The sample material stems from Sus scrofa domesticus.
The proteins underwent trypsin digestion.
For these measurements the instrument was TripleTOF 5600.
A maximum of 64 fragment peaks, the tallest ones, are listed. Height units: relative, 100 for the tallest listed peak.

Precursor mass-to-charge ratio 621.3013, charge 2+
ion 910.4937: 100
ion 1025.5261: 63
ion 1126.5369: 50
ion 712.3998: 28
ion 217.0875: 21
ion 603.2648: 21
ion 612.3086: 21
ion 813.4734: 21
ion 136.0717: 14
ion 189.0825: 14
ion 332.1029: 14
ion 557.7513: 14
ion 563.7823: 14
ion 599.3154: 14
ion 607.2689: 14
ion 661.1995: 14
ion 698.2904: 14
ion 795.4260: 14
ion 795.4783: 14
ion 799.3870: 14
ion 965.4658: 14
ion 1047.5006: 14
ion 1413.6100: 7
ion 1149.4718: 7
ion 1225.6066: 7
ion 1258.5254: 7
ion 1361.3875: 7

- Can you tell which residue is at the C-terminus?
  Proline, P.

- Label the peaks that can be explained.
  b3 332.1029, b10²⁺ 563.7823, y5 599.3154, precursor-H2O²⁺ 612.3086, y6 712.3998, y7-H2O 795.4260, b7 799.3870, y8 910.4937, y9 1025.5261, b10 1126.5369

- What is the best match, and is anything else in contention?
  SEDPTLRPTEP, 99%

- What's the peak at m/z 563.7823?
  m/z 563.7823 is due to b10²⁺, that is, the first 10 residues (SEDPTLRPTE), charge 2+.

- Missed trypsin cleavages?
  Missed sites: 0.